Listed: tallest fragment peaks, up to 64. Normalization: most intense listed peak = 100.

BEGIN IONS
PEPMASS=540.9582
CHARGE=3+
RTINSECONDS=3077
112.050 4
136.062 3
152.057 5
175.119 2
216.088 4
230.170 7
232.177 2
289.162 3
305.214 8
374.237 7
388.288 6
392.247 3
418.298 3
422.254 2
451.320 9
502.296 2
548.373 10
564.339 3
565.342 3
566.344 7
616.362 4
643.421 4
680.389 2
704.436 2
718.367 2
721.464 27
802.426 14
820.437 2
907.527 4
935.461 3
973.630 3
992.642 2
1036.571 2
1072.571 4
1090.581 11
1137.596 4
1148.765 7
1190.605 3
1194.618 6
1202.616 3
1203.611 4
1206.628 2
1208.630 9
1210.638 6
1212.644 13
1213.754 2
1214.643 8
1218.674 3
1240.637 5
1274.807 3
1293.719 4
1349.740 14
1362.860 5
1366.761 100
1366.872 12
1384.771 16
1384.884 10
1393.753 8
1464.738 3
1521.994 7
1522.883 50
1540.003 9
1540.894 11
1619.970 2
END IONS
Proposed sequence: [+304.2071]-LS[+79.9663]EADNRK[+304.2071]
Confidence in the match: good
Modifications: a TMTpro tag on the N-terminus, phosphorylation on S2 and a TMTpro tag on K8
Monoisotopic mass: 1619.8529 Da
Matched intensity: 15%
Bonds covered: 5 of 7
Protein: Translocon-associated protein subunit gamma (Ssr3, Q9DCF9)
Location: 104-111
Protein's organism: Mus musculus
Ion assignments: 305.21 -> cleaved tag, 418.30 -> b1, 451.32 -> y1, 616.36 -> b3-H3PO4, 704.44 -> y3-NH3, 721.46 -> y3, 802.43 -> b5-H3PO4, 907.53 -> y5, 1036.57 -> y6, 1072.57 -> b7-H3PO4

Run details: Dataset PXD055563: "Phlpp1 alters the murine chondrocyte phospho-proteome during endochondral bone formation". The sample comes from Mus musculus. Experimental condition: material: chondrocytes; extract: phosphopeptide enriched (Fe-NTA); fraction: 06. Proteins were subjected to digestion with trypsin. Run on Orbitrap Fusion Lumos.